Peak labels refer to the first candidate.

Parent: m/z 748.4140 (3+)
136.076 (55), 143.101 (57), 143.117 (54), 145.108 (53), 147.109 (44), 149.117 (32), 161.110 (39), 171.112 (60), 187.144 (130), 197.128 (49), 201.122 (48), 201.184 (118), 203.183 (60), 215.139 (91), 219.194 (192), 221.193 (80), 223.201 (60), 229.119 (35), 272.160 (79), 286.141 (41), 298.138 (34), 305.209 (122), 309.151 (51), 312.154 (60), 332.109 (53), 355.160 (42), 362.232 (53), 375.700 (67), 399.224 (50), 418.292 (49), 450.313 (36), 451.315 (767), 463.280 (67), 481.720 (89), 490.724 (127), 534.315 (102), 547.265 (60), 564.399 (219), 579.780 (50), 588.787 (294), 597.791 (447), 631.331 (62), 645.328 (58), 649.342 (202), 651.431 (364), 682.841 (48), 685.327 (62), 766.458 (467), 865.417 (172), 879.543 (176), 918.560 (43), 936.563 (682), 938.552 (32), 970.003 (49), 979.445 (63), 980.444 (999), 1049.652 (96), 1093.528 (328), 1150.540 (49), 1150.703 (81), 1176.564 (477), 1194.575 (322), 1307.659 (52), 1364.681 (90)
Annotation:
y_1 +K(itraq8)	451.315
y_2 +I	564.399
y_3 +S	651.431
y_4 +D	766.458
y_5 +L	879.543
y_6 +G	936.563
y_7 +I	1049.652
y_8 +T	1150.703
b_1 +(itraq8)-G	362.232
b_2 +T	463.280
b_3 +A	534.315
b_4 +D	649.342
b_6 +TD	865.417
b_7 +D	980.444
b_8 +I	1093.528
b_9 +T	1194.575
b_10 +I	1307.659
b_11 +G	1364.681
y_6-18	918.560
b_4-18	631.331
b_9-18	1176.564
int(IG-28)	143.117
int(IG)	171.112
int(IT-28)	187.144
int(IT-18)	197.128
int(SI)	201.122
int(IT)	215.139
int(DI)	229.119
int(TIG)	272.160
int(GLD)	286.141
int(DTD)	332.109
int(IGLD)	399.224
cleaved tag	305.209
Possible sequences:
1. (itraq8)-GTADTDDITIGLDSIK(itraq8) (prob. 99%)
Chemical formula: C82[13C]14H163N23[15N]2O35 | Explained intensity: 72% | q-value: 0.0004 | Taxon: Phaeodactylum tricornutum | Precursor neutral mass: 2242.220 Da | Order not shown by the fragments: T5-D6

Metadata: The sample derives from Phaeodactylum tricornutum. Conditions of this sample: material: cells. For digestion, trypsin was used. Instrument for these spectra: LTQ Orbitrap Velos.